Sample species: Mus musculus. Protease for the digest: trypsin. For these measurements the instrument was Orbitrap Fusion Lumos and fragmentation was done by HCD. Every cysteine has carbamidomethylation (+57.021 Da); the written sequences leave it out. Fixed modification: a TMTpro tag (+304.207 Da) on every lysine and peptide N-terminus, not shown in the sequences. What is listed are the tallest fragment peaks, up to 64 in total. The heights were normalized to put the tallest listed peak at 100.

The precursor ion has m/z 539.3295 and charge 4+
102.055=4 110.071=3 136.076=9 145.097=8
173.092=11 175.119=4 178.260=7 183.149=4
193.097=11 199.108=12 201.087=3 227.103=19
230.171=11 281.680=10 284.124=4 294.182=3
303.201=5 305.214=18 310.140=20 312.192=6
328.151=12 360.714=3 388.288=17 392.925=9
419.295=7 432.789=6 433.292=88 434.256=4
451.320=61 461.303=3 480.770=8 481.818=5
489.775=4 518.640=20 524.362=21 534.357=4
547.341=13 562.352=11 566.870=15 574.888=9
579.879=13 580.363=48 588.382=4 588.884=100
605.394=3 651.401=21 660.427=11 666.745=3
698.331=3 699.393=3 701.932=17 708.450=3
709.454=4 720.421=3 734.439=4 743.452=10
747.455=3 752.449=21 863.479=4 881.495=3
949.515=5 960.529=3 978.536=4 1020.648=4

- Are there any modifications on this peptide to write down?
  No, none.

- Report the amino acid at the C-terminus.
  The residue is lysine (K).

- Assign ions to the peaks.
  m/z 451.320: y1
m/z 580.363: y2
m/z 651.401: y3
m/z 752.449: y4
m/z 881.495: y5
m/z 978.536: y6
m/z 489.775: y6²⁺
m/z 433.292: b2²⁺
m/z 481.818: b3²⁺
m/z 588.884: b5²⁺
m/z 701.932: b7²⁺
m/z 562.352: y2-H2O
m/z 281.680: y2-H2O²⁺
m/z 734.439: y4-H2O
m/z 863.479: y5-H2O
m/z 960.529: y6-H2O
m/z 480.770: y6-H2O²⁺
m/z 579.879: b5-H2O²⁺
m/z 743.452: b8-H2O²⁺
m/z 145.097: internal-TA-CO
m/z 173.092: internal-TA
m/z 199.108: internal-TP
m/z 201.087: internal-AE
m/z 227.103: internal-PE
m/z 294.182: internal-PIT-H2O
m/z 310.140: internal-TPE-H2O
m/z 312.192: internal-PIT
m/z 328.151: internal-TPE
m/z 102.055: Imm-E
m/z 305.214: intact tag

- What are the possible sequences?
    QKPITPETAEK	almost certain, 99%

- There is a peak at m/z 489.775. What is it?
  You are looking at y6²⁺ at m/z 489.775, which corresponds to the last 6 residues (PETAEK), charge 2+.